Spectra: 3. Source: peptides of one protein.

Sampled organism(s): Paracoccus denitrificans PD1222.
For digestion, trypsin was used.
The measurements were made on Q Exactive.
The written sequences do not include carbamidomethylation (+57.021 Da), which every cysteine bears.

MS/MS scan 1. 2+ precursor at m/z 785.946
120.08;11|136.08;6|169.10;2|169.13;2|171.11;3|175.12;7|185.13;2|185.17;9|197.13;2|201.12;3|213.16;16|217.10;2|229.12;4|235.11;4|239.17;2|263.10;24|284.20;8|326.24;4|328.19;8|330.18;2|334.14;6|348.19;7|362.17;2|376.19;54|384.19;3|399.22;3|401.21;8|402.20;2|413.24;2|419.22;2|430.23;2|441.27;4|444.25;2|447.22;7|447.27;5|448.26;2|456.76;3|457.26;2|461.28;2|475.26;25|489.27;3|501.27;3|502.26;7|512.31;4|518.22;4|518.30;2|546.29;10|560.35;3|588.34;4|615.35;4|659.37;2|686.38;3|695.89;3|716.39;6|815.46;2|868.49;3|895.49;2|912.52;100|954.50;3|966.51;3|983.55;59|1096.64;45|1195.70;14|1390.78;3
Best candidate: FDIVIAPVTITPER
Confidence in the match: very strong
Ion assignments: {"y8": 912.52, "y9": 983.55, "b3": 376.19, "y10": 1096.64, "b4": 475.26, "b2": 263.10, "IV internal": 213.16, "y11": 1195.70, "imm. F": 120.08, "IV-CO internal": 185.17, "VIA internal": 284.20, "DIV internal": 328.19, "y3": 401.21, "a3": 348.19, "y1": 175.12, "y4": 502.26, "y6": 716.39, "PVTIT internal": 512.31, "b5": 588.34, "DI internal": 229.12, "DIVI internal": 441.27, "y5": 615.35, "IVI internal": 326.24, "a2": 235.11, "y8^2": 456.76, "y3-NH3": 384.19, "VT internal": 201.12, "IA internal": 185.13, "y7": 815.46, "PV-CO internal": 169.13, "y8-NH3": 895.49, "b6": 659.37, "PV internal": 197.13, "AP internal": 169.10, "TITP internal": 413.24}

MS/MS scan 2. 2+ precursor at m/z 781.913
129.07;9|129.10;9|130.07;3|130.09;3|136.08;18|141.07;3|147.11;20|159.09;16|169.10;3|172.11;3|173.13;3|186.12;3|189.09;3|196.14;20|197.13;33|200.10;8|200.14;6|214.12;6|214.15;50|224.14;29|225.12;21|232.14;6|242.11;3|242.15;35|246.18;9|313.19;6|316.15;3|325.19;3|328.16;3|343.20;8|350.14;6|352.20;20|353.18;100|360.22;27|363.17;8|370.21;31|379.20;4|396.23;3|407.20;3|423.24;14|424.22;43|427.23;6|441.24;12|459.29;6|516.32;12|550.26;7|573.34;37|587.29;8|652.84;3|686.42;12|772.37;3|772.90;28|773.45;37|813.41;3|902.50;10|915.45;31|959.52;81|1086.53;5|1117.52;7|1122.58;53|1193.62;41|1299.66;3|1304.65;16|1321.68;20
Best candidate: QLQAYGESLGGVNVK
Confidence in the match: very strong
Ion assignments: {"b3-NH3": 353.18, "y10": 959.52, "y11": 1122.58, "a2": 214.15, "b4-NH3": 424.22, "y12": 1193.62, "y8": 773.45, "y6": 573.34, "b2": 242.15, "b3": 370.21, "b2-H2O": 224.14, "precursor-H2O^2": 772.90, "y3": 360.22, "b2-NH3": 225.12, "y13": 1321.68, "y1": 147.11, "b3-H2O": 352.20, "imm. Y": 136.08, "y13-NH3": 1304.65, "b4-H2O": 423.24, "y7": 686.42, "b4": 441.24, "y5": 516.32, "y9": 902.50, "y1-H2O": 129.10, "y2": 246.18, "QAY internal": 363.17, "QA internal": 200.10, "y3-NH3": 343.20, "b5-NH3": 587.29, "LQA internal": 313.19, "VN internal": 214.12, "y4": 459.29, "YGE internal": 350.14, "b11-H2O": 1086.53, "y1-NH3": 130.09, "QA-CO internal": 172.11, "GGVN internal": 328.16, "VN-CO internal": 186.12}

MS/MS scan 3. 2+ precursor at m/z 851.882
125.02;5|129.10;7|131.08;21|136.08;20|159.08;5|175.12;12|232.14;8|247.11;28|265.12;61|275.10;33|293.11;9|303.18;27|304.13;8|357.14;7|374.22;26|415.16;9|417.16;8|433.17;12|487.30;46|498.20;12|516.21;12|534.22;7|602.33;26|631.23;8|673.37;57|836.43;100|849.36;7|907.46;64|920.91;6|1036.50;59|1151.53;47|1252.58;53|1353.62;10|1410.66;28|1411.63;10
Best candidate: EYGTTDEAYADLAAGR
Confidence in the match: very strong
Ion assignments: {"y8": 836.43, "y9": 907.46, "a2": 265.12, "y10": 1036.50, "y7": 673.37, "y12": 1252.58, "y11": 1151.53, "y5": 487.30, "b2-H2O": 275.10, "y14": 1410.66, "y3": 303.18, "y4": 374.22, "y6": 602.33, "GT-CO internal": 131.08, "imm. Y": 136.08, "b4-H2O": 433.17, "y1": 175.12, "y13": 1353.62, "b2": 293.11, "y2": 232.14, "TDEA internal": 417.16, "b5-H2O": 534.22, "GT internal": 159.08}

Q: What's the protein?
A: Amino acid ABC transporter substrate-binding protein, PAAT family (Pden_0716, A1AZY4).

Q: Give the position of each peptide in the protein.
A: FDIVIAPVTITPER (94-107), QLQAYGESLGGVNVK (155-169), EYGTTDEAYADLAAGR (170-185).

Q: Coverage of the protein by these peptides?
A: The peptides cover 45 of the 272 residues, i.e. 17%.